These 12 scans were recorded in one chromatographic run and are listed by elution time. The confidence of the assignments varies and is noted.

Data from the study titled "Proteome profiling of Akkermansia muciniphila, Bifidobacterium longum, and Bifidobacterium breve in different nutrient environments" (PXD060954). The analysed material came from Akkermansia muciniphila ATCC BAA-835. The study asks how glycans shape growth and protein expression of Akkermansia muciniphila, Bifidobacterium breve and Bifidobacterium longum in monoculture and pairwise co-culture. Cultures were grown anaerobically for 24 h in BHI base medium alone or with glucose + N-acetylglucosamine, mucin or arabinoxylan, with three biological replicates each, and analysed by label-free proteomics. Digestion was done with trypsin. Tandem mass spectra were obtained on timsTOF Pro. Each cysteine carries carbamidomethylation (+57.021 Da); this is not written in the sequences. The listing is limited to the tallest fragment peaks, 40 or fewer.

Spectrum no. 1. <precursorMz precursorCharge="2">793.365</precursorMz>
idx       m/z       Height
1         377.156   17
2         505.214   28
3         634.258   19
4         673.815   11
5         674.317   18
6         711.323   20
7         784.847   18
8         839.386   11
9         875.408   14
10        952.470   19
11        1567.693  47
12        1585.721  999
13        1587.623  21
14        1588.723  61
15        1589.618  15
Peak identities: 711.323 is y6, 839.386 is y7 +Q, 952.470 is y8 +I, 673.815 is y11^2+ +HQE, 377.156 is b3 +[-17.0265]-QQH, 505.214 is b4 +Q, 634.258 is b5 +E, 875.408 is b7 +IQ, 784.847 is prec-NH3^2+, 1585.721 is prec, 674.317 is y11^2+ isotope
Possible peptides:
1) [-17.0265]-QQHQEIQDSAYQK: strong, 90%

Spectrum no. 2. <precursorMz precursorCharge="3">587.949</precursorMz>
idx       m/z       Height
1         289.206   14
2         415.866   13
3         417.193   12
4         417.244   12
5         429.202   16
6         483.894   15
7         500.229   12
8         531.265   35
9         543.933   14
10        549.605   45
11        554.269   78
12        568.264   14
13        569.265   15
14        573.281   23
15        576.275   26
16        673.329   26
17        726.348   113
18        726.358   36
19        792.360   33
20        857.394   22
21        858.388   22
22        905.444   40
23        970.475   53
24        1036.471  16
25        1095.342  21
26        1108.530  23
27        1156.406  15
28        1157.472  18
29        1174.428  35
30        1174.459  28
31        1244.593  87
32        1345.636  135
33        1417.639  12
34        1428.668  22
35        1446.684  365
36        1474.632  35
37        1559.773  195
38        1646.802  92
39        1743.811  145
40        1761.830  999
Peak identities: 417.244 is y3 +ELR, 726.358 is y6 +HGD, 857.394 is y7 +M, 429.202 is y7^2+, 970.475 is y8 +L, 554.269 is y9^2+ +H, 1244.593 is y10 +H, 1345.636 is y11 +T, 673.329 is y11^2+, 1446.684 is y12 +T, 1559.773 is y13 +L, 1646.802 is y14 +S, 549.605 is y14^3+, 417.193 is b4, 792.360 is b7 +THH, 905.444 is b8 +L, 1474.632 is b13, 1428.668 is y12-H2O, 500.229 is b5-H2O, 1761.830 is prec
Possible peptides:
1) DSLTTHHLMHGDELR: very strong, 99%

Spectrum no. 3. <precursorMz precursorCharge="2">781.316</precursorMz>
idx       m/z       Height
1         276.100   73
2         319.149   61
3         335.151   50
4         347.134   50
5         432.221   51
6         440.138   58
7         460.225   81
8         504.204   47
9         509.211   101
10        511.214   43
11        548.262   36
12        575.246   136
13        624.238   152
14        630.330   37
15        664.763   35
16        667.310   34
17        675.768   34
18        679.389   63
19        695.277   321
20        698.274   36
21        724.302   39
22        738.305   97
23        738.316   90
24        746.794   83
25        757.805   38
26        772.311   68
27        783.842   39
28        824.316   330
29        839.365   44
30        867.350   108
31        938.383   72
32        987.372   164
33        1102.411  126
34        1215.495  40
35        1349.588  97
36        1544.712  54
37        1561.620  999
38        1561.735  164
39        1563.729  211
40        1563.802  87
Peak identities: 335.151 is y2 +CR, 509.211 is y4 +SS, 624.238 is y5 +D, 695.277 is y6 +A, 824.316 is y7 +E, 987.372 is y8 +Y, 1102.411 is y9 +D, 1215.495 is y10 +L, 347.134 is b4, 460.225 is b5 +L, 575.246 is b6 +D, 738.316 is b7 +Y, 867.350 is b8 +E, 938.383 is b9 +A, 664.763 is y11-H2O^2+, 772.311 is prec-H2O^2+, 1561.620 is prec, 276.100 is SGM internal
Possible peptides:
1) ASGMLDYEADSSCR: very strong, 99%

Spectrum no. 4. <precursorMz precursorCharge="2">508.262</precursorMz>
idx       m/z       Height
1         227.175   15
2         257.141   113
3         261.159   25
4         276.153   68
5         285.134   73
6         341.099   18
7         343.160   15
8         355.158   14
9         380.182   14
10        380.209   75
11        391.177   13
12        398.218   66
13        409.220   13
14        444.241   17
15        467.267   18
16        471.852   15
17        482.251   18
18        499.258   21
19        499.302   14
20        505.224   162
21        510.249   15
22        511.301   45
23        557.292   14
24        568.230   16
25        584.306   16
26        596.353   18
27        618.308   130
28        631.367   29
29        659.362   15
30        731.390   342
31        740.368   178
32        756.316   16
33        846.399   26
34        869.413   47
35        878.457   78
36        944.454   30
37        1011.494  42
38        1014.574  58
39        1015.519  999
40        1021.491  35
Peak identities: 276.153 is y2 +EK, 391.177 is y3 +D, 505.224 is y5 +GG, 618.308 is y6 +L, 731.390 is y7 +L, 878.457 is y8 +F, 285.134 is b2 +HF, 398.218 is b3 +L, 511.301 is b4 +L, 740.368 is b7 +GGD, 869.413 is b8 +E, 380.209 is b3-H2O, 257.141 is a2, 499.258 is prec-H2O^2+, 1015.519 is prec, 227.175 is LL internal, 261.159 is FL internal, 343.160 is LGGD internal
Possible peptides:
1) HFLLGGDEK: very strong, 99%

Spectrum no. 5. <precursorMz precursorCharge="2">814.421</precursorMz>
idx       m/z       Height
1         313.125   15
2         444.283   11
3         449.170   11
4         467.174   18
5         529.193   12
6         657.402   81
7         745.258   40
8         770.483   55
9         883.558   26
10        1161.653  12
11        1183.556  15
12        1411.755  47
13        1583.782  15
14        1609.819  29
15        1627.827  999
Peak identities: 444.283 is y4, 657.402 is y6 +GR, 770.483 is y7 +L, 883.558 is y8 +I, 1161.653 is y10 +YD, 1411.755 is y12 +YS, 467.174 is b4, 745.258 is b6 +YD, 449.170 is b4-H2O, 1627.827 is prec, 529.193 is DYSY internal
Possible peptides:
1) TDYSYDILGRPVTK: strong, 90%

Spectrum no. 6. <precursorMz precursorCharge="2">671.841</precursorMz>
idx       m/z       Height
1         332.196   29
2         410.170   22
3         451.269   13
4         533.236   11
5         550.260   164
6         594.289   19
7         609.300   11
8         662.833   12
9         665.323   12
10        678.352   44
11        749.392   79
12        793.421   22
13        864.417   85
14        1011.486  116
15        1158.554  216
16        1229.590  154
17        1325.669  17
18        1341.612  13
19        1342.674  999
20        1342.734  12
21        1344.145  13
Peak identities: 550.260 is y4, 678.352 is y5 +K, 749.392 is y6 +A, 864.417 is y7 +D, 1011.486 is y8 +F, 1158.554 is y9 +F, 1229.590 is y10 +A, 332.196 is b3 +IAF, 594.289 is b5 +FD, 665.323 is b6 +A, 793.421 is b7 +K, 533.236 is y4-NH3, 662.833 is prec-H2O^2+, 1342.674 is prec, 410.170 is FFD internal
Possible peptides:
1) IAFFDAKPYDR: very strong, 99%

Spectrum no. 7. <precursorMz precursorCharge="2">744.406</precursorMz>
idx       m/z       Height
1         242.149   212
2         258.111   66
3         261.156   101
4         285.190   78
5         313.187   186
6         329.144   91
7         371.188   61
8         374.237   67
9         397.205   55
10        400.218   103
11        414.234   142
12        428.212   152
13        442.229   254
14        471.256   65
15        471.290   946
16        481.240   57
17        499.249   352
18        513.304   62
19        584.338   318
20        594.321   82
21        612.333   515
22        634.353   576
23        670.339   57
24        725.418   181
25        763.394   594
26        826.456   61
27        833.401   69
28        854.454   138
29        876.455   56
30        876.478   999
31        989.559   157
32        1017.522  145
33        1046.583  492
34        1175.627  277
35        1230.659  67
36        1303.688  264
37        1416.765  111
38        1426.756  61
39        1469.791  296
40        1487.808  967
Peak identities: 261.156 is y2 +NK, 374.237 is y3 +L, 471.290 is y4 +P, 634.353 is y5 +Y, 763.394 is y6 +E, 876.478 is y7 +I, 989.559 is y8 +I, 1046.583 is y9 +G, 1175.627 is y10 +E, 1303.688 is y12 +GA, 1416.765 is y13 +L, 242.149 is b3 +ALG, 313.187 is b4 +A, 442.229 is b5 +E, 499.249 is b6 +G, 612.333 is b7 +I, 725.418 is b8 +I, 854.454 is b9 +E, 1017.522 is b10 +Y, 481.240 is b6-H2O, 594.321 is b7-H2O, 285.190 is a4, 414.234 is a5, 471.256 is a6, 584.338 is a7, 1487.808 is prec, 371.188 is LGAE internal
Possible peptides:
1) ALGAEGIIEYPLNK: very strong, 99%

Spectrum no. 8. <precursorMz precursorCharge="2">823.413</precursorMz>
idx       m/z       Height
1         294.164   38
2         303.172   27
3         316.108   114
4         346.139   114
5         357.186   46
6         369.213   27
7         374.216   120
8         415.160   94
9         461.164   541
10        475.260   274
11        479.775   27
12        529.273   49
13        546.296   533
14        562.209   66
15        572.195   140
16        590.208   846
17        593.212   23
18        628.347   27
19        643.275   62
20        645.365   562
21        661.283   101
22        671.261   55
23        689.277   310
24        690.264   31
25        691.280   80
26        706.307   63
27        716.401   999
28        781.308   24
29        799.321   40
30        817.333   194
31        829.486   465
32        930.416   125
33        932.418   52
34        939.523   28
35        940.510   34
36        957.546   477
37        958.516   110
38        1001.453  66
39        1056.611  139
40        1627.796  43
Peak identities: 374.216 is y3 +AQR, 475.260 is y4 +T, 546.296 is y5 +A, 645.365 is y6 +V, 716.401 is y7 +A, 829.486 is y8 +L, 957.546 is y9 +Q, 1056.611 is y10 +V, 346.139 is b3 +[-17.0265]-QYA, 461.164 is b4 +D, 590.208 is b5 +E, 689.277 is b6 +V, 817.333 is b7 +Q, 930.416 is b8 +L, 1001.453 is b9 +A, 357.186 is y3-NH3, 529.273 is y5-NH3, 940.510 is y9-NH3, 572.195 is b5-H2O, 671.261 is b6-H2O, 799.321 is b7-H2O, 562.209 is a5, 661.283 is a6
Possible peptides:
1) [-17.0265]-QYADEVQLAVATAQR: very strong, 99%

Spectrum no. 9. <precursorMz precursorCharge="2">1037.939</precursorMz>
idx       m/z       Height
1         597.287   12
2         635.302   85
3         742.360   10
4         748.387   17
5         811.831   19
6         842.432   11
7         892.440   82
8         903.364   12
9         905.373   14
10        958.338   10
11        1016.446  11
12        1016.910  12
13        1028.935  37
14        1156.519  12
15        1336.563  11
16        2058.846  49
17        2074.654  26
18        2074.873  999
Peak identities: 635.302 is y5, 748.387 is y6 +L, 892.440 is y8 +GS, 1028.935 is prec-H2O^2+, 2074.873 is prec
Possible peptides:
1) WSDEDNCYIGSLPDFEK: weak, 60%

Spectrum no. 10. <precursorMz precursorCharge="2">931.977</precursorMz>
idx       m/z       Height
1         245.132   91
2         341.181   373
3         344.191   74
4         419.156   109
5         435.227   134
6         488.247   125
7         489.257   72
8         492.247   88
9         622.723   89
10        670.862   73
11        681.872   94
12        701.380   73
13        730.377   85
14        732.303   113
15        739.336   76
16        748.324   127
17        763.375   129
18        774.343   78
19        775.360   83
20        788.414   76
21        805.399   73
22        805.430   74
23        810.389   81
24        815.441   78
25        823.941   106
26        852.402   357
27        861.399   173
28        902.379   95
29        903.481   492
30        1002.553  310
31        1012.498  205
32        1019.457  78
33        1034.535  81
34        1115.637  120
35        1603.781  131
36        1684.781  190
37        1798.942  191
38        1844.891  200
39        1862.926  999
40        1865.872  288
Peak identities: 903.481 is y8, 1002.553 is y9 +V, 1115.637 is y10 +I, 823.941 is y15^2+, 861.399 is b8, 730.377 is y13-NH3^2+, 419.156 is GDM[+15.9949]V internal
Possible peptides:
1) DTIGDM[+15.9949]VIVVNSEVLSR: strong, 90%

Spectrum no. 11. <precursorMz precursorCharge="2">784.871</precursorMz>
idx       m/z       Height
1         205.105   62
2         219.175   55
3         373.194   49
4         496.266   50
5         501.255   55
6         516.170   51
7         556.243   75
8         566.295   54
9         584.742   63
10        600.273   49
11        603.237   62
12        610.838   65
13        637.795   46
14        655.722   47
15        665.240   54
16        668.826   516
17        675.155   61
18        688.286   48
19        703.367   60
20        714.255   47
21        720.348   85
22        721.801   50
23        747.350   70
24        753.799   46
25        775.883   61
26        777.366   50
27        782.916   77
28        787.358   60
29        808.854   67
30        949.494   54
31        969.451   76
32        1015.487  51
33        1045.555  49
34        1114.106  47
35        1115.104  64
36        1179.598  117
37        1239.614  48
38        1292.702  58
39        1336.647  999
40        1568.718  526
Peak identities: 969.451 is y8, 1239.614 is y11 +AQA, 1336.647 is y12 +P, 668.826 is y12^2+, 600.273 is b6
Possible peptides:
1) MTPAQAGCFLM[+15.9949]GLR: weak, 60%

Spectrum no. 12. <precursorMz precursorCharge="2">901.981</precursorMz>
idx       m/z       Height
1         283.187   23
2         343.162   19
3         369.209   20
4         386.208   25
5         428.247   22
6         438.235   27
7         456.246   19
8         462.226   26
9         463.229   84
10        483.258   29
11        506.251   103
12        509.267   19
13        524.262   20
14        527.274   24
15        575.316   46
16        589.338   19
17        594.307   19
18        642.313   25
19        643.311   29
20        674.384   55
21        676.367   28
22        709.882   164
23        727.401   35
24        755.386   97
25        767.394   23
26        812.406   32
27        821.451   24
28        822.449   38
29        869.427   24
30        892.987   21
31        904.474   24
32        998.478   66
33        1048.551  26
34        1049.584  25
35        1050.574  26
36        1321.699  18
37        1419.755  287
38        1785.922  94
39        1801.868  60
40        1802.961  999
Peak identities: 462.226 is y4, 575.316 is y5 +L, 674.384 is y6 +V, 821.451 is y7 +F, 456.246 is b5, 527.274 is b6 +A, 642.313 is b7 +D, 755.386 is b8 +L, 812.406 is b9 +G, 869.427 is b10 +G, 438.235 is b5-H2O, 509.267 is b6-H2O, 428.247 is a5, 892.987 is prec-H2O^2+, 1802.961 is prec
Possible peptides:
1) LGEGVADLGGLFVLGTER: very strong, 99%